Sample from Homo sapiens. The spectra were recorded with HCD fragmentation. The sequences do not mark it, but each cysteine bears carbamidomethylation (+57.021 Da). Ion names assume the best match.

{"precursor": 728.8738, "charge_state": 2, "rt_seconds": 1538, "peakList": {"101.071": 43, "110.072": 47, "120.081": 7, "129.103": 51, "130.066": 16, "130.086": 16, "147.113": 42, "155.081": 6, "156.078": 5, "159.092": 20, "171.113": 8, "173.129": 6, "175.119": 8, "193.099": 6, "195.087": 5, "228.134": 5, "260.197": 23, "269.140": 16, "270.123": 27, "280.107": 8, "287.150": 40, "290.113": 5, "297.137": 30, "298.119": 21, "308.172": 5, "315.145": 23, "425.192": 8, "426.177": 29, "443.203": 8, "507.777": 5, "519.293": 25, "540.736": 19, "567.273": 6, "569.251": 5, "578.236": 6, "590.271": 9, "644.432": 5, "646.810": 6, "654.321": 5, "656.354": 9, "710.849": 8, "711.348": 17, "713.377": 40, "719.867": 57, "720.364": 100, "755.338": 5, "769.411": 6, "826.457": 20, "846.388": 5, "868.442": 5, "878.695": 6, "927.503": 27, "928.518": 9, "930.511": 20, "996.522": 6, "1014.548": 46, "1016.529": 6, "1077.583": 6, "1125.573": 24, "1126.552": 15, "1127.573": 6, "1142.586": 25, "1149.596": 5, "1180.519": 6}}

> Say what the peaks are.
101.07,a1
110.07,imm H
129.10,y1-18
130.09,y1-17
147.11,y1
159.09,imm W
171.11,internal LG
195.09,internal GH
260.20,y2
287.15,a2
297.14,b2-18
298.12,b2-17
308.17,internal LGH
315.15,b2
425.19,b3-18
426.18,b3-17
443.20,b3
507.78,y9^2+
519.29,y4
540.74,b9-18^2+
590.27,b10-18^2+
646.81,b11-18^2+
656.35,y5
713.38,y6
719.87,precursor-18^2+
720.36,precursor-17^2+
826.46,y7
927.50,y8
996.52,y9-18
1014.55,y9
1125.57,y10-17
1142.59,y10
1180.52,b10-17

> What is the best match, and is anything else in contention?
QWQSTLGHCVLK, probability 99%

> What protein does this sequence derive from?
Cullin-4B (CUL4B, Q13620), residues 722 to 733.

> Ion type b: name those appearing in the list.
b2 and b3.

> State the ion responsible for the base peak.
The peak at m/z 720.364 is the ion precursor-17^2+, which here means the whole peptide after loss of ammonia.

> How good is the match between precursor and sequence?
With a calculated m/z of 728.8719, the error comes to +2.6 ppm.